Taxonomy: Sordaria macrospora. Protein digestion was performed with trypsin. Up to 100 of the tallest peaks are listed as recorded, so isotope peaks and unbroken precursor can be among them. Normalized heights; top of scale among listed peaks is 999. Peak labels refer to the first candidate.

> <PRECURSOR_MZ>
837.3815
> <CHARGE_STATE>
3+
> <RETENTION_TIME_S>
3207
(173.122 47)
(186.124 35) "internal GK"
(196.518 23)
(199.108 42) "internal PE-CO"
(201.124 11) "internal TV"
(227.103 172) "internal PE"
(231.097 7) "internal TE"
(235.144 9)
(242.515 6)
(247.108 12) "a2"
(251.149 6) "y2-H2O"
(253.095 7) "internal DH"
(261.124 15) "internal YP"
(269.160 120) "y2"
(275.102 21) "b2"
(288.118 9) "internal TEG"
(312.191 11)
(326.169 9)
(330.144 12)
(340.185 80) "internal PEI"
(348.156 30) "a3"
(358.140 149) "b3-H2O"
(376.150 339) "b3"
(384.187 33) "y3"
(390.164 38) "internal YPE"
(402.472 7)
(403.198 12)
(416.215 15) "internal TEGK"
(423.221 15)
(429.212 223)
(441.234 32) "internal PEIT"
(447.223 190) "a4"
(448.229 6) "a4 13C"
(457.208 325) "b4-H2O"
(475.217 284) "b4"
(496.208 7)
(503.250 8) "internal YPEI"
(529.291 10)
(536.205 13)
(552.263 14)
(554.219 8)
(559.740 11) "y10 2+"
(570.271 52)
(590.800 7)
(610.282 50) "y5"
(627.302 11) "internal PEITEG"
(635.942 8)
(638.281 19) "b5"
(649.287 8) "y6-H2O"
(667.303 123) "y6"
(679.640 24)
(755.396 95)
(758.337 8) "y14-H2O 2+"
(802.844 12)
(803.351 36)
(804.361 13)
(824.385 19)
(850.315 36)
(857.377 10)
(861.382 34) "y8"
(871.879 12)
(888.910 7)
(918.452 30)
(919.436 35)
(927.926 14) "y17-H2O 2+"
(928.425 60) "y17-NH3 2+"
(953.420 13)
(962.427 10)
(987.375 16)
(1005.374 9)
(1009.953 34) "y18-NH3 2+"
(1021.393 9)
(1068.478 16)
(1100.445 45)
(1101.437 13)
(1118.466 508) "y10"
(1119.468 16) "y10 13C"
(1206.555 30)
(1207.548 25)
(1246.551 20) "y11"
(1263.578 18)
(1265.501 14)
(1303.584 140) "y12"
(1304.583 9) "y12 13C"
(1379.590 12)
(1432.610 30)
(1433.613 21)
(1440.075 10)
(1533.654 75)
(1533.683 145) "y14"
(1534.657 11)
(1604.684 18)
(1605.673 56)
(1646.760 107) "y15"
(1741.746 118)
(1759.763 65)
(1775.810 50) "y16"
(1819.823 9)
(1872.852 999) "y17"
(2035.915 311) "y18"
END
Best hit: [-17.0265]-QYTVYPEITEGKPC[+57.0215]GHGPEDHI
Estimated confidence: 99%
Next best: none close
Modified residues: cyclisation to pyroglutamate on the N-terminus and carbamidomethylation on C14; Formula: C111H160N28O37S; Monoisotopic mass: 2509.1220 Da; Cleavages seen: 15 of 21; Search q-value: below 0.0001; Protein: tyrosinase (SMACR_01459, A0A8S8ZTB1)